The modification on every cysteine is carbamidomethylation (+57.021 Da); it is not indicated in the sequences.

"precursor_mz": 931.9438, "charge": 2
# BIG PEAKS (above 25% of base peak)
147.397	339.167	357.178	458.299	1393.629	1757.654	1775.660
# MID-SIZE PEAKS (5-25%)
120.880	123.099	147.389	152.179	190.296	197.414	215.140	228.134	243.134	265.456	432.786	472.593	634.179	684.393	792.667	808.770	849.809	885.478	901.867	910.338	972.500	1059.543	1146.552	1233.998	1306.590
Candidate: ELNLSCSSSGGSPEPTIK (99%)
Mods: only the fixed ones; Calculated mass: 1861.8728 Da; Matched intensity: 52%; Backbone bonds with an ion: 10 of 17; Protein match: Hemicentin-2 (LOC113497795, A0A7E5VYB8); Protein positions: 150-167; Protein's organism: Trichoplusia ni; Measured neutral mass: 1861.873 Da; Residues whose order the peaks leave open: E1-L2, G10-S12, P13-E14, P15-K18
What each peak is:
458.299 → y4
684.393 → y6
885.478 → y9
972.500 → y10
1059.543 → y11
1146.552 → y12
1306.590 → y13
1393.629 → y14
243.134 → b2
357.178 → b3
339.167 → b3-H2O
215.140 → a2
228.134 → internal-LN

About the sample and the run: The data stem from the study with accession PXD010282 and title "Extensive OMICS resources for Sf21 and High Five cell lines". Species in the dataset: Spodoptera frugiperda and Trichoplusia ni. Recorded for this sample: strain: High Five; material: cells; extract: tryptic peptides, high pH reversed-phase prefractionated; method: MaxQuant Andromeda peak list, HCD FTMS. The protease here was trypsin. Peaks come from MaxQuant's processed lists, in which most multiply charged fragments are given as 1+.